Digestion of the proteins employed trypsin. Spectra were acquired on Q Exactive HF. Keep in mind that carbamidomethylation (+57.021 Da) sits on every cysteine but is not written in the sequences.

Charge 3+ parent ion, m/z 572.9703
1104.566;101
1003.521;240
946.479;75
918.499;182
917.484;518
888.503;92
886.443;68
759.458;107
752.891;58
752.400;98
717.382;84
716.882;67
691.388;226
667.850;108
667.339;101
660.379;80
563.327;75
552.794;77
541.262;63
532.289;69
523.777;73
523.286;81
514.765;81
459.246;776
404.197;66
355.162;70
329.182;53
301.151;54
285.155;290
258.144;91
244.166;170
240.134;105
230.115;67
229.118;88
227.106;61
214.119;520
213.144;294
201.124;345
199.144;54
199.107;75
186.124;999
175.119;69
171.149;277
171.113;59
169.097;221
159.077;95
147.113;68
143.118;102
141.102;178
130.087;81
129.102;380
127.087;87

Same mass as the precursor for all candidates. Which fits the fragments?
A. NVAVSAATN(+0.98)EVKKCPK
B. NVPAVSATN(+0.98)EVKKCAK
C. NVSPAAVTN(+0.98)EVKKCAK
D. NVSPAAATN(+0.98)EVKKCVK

NVAVSAATN(+0.98)EVKKCPK, option A. b and y ions matched to peaks: 15 for A, 3 for B, 4 for C and 4 for D.

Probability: 0.99
What each peak is: {"y1-H2O": 129.10, "y1-NH3": 130.09, "y1": 147.11, "a2": 186.12, "b2": 214.12, "internal SAA": 230.12, "internal AVS-H2O": 240.13, "y2": 244.17, "internal AVS": 258.14, "b3": 285.16, "internal AVSA": 329.18, "y3": 404.20, "y4": 532.29, "y9++": 552.79, "y5": 660.38, "y12++": 667.34, "y13++": 716.88, "y13++ isotope": 717.38, "y14++": 752.40, "y6": 759.46, "y7": 888.50, "y8": 1003.52, "y9": 1104.57}